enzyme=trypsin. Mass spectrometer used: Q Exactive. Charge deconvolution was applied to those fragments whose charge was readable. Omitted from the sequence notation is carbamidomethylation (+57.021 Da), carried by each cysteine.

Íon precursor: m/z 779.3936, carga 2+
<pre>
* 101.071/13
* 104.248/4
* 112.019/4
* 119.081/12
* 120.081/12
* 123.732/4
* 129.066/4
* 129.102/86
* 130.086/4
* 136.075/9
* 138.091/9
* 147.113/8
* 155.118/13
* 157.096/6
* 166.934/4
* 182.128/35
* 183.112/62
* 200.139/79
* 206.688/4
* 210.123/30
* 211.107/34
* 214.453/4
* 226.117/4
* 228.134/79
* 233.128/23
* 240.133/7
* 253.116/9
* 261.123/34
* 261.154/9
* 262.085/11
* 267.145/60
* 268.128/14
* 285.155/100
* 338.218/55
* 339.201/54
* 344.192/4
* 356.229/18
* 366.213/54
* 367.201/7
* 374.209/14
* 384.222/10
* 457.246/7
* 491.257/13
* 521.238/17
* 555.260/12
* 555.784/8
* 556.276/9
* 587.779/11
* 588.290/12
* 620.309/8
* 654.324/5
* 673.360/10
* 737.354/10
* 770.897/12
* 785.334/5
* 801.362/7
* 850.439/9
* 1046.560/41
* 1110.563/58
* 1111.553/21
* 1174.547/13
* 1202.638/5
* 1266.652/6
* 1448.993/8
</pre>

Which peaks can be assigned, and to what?
147.11 [y(1)] | 261.15 [y(2)] | 555.26 [y(4)] | 654.32 [y(5)] | 801.36 [y(6)] | 1174.55 [y(9)] | 587.78 [y(9)++] | 228.13 [b(2)] | 285.16 [b(3)] | 384.22 [b(4)] | 129.10 [y(1)-H2O] | 130.09 [y(1)-NH3] | 344.19 [y(3)-CH4SO] | 491.26 [y(4)-CH4SO] | 1110.56 [y(9)-CH4SO] | 555.78 [y(9)-CH4SO++] | 1266.65 [y(11)-CH4SO] | 210.12 [b(2)-H2O] | 211.11 [b(2)-NH3] | 267.15 [b(3)-H2O] | 268.13 [b(3)-NH3] | 366.21 [b(4)-H2O] | 367.20 [b(4)-NH3] | 101.07 [a(1)] | 200.14 [a(2)] | 356.23 [a(4)] | 157.10 [internal VG] | 233.13 [internal PY-CO] | 261.12 [internal PY] | 262.09 [internal M(+15.99)N] | 374.21 [internal PYI] | 521.24 [internal PYIM(+15.99)] | 620.31 [internal PYIM(+15.99)V] | 120.08 [F immonium] | 136.08 [Y immonium]

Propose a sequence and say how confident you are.
QVGVPYIM(+15.99)VFM(+15.99)NK 99%

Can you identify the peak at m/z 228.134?
The m/z 228.134 peak is b(2), meaning the first 2 residues (QV), charge 1+.